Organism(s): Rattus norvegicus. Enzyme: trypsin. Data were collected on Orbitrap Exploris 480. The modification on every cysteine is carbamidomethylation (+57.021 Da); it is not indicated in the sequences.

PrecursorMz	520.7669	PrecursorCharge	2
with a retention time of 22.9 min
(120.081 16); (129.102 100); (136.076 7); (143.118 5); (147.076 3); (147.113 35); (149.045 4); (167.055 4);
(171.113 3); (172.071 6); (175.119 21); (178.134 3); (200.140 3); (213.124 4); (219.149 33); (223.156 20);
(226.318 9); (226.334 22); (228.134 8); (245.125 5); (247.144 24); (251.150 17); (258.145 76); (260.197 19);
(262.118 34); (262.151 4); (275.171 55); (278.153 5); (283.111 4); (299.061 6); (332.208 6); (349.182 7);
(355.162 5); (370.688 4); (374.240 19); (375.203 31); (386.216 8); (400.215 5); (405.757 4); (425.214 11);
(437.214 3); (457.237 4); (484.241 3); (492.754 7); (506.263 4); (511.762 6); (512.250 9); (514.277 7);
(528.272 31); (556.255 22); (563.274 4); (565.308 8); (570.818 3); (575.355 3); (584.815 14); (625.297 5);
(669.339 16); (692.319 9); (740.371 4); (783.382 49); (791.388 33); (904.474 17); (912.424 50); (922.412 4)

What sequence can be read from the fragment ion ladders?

The precursor's neutral mass is 1039.519 Da, given m/z 520.7669 and charge 2+.

y series, read from the C-terminus, beginning at water plus a proton (19.018):
y1 175.119: +156.101 = R
y2 262.151: +87.032 = S
y3 425.214: +163.063 = Y
y4 556.255: +131.041 = M
y5 669.339: +113.084 = L/I
y6 783.382: +114.043 = N
y7 912.424: +129.042 = E
From the last y ion to the intact peptide (MH+): 128.10 = K

Result: KENLMYSR, 1039.512 Da (calculated). The ladders do not distinguish L from I.

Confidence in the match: 90%
Peaks accounted for: 175.119 -> y1, 262.151 -> y2, 425.214 -> y3, 556.255 -> y4, 669.339 -> y5, 783.382 -> y6, 912.424 -> y7, 258.145 -> b2, 245.125 -> y2-NH3, 355.162 -> b3-NH3, 511.762 -> precursor-H2O²⁺, 512.250 -> precursor-NH3²⁺, 136.076 -> immonium Y
Looks chimeric with: HLVEVDSSR [z=2] - 251.150 -> b2, 349.182 -> y3, 563.274 -> y5, 692.319 -> y6, 791.388 -> y7, 904.474 -> y8